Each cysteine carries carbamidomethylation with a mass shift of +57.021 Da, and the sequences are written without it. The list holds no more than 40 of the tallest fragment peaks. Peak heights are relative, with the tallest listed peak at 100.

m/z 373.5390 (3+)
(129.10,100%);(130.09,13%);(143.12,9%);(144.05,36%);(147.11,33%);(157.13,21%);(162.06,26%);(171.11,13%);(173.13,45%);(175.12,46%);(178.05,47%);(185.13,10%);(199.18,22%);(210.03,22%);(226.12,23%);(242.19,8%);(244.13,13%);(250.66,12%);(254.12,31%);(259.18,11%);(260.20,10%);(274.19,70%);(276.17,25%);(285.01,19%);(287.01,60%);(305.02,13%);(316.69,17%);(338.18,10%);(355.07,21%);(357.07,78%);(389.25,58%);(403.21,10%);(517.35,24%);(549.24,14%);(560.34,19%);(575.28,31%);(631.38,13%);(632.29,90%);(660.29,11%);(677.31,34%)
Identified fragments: 175.12 -> y1+, 549.24 -> y4+, 677.31 -> y5+, 403.21 -> y6++, 660.29 -> y5-NH3+, 173.13 -> a2+
Best match: TVLKQEMNR, 0.90
Modifications: none
Calculated mass: 1117.5914 Da
Precursor mass error: +3.4 ppm
Intensity explained: 14%
Cleavages seen: 4 of 8
Source protein: N-alpha-acetyltransferase 15, NatA auxiliary subunit (NAA15, Q9BXJ9)
Position in protein: 732-740
Organism: Homo sapiens
Neutral mass: 1117.595 Da

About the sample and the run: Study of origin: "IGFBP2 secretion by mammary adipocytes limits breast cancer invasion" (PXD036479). The specimen is from Homo sapiens. Recorded for this sample: material: conditioned medium; extract: GFP-trap immunoprecipitation after DTBP cross-linking. Protease used: trypsin. MS2 spectra: HCD, acquired on Q Exactive HF.